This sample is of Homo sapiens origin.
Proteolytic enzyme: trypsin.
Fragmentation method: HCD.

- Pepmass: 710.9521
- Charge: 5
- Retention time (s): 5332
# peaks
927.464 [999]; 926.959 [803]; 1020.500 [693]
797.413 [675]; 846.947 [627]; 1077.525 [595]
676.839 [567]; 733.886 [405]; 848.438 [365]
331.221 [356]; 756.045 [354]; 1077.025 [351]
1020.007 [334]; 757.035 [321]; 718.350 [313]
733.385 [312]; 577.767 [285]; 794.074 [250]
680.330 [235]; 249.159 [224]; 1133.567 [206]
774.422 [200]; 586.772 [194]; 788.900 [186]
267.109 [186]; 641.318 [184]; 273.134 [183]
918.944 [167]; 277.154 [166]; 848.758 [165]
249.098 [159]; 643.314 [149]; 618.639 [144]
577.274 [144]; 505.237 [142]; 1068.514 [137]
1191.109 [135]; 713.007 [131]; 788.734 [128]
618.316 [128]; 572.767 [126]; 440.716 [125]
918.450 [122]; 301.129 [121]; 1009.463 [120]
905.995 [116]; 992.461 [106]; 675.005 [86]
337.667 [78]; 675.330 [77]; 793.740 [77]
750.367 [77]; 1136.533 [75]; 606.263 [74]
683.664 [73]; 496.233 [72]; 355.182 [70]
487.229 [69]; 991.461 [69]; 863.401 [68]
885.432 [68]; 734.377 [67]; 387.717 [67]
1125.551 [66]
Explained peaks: 331.221 y2; 577.274 y9++; 641.318 y10++; 676.839 y11++; 733.385 y12++; 797.413 y13++; 846.947 y14++; 926.959 y15++; 618.316 y15+++; 1020.007 y16++; 680.330 y16+++; 1077.025 y17++; 718.350 y17+++; 1133.567 y18++; 756.045 y18+++; 793.740 y19+++; 267.109 b2; 1009.463 b9; 505.237 b9++; 586.772 b10++; 643.314 b11++; 788.900 y13-NH3++; 918.450 y15-NH3++; 1068.514 y17-NH3++; 249.098 b2-H2O; 606.263 b5-H2O; 863.401 b8-H2O; 991.461 b9-H2O; 496.233 b9-H2O++; 577.767 b10-H2O++; 249.159 YL-CO internal; 273.134 NW-CO internal; 277.154 YL internal; 301.129 NW internal; 733.886 y12++ isotope; 918.944 y15-NH3++ isotope; 927.464 y15++ isotope; 1020.500 y16++ isotope; 1077.525 y17++ isotope
First choice: EHKDNIGSQYLLNWC(+57.02)VQIAKGMNYLEDRR, probability 99%
Modifications: carbamidomethylation on C15; Calculated mass: 3549.7245 Da; Error: -0.1 ppm; Cleavages seen: 14 of 28; Protein: Epidermal growth factor receptor (EGFR, P00533); Position in protein: 804-832; Taxon: Homo sapiens; Order not fixed by the main ion series: E1-H2, K3-Q9, G21-D27